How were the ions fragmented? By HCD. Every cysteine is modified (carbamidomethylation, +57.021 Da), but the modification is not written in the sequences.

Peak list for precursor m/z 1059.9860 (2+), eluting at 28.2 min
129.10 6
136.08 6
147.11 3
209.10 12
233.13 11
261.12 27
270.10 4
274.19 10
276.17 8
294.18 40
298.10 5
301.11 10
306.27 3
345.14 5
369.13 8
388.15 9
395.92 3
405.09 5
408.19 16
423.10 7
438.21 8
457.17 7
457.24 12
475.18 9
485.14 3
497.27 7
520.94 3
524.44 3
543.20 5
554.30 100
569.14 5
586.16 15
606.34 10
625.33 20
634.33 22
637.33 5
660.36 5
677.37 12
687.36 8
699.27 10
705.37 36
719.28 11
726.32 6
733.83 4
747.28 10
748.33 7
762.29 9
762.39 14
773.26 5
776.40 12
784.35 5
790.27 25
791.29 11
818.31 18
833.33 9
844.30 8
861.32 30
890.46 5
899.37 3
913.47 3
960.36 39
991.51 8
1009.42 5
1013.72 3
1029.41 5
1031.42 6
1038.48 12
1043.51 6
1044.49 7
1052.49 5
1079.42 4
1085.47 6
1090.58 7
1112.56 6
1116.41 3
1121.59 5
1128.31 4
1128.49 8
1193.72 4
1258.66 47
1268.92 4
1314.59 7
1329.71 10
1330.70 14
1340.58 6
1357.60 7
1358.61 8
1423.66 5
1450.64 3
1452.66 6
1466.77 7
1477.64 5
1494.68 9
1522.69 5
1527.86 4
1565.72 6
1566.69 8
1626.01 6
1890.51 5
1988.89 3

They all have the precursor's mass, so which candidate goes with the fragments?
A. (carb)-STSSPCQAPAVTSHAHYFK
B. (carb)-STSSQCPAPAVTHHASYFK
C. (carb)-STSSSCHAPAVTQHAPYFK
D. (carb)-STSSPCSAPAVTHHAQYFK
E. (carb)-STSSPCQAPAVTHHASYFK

Result: C, (carb)-STSSSCHAPAVTQHAPYFK.

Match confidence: 99%
Assigned peaks:
147.11 y1
294.18 y2
457.24 y3
554.30 y4
625.33 y5
762.39 y6
890.46 y7
991.51 y8
1090.58 y9
1258.66 y11
1329.71 y12
1466.77 y13
1988.89 y18
790.27 b7
861.32 b8
1029.41 b10
1128.49 b11
1357.60 b13
129.10 y1-18
276.17 y2-18
301.11 b3-18
388.15 b4-18
475.18 b5-18
1340.58 b13-17
762.29 a7
369.13 int. CHA
408.19 int. PYF
438.21 int. TQHA
497.27 int. PAVTQ
634.33 int. PAVTQH
136.08 imm. Y
1358.61 b13 M+1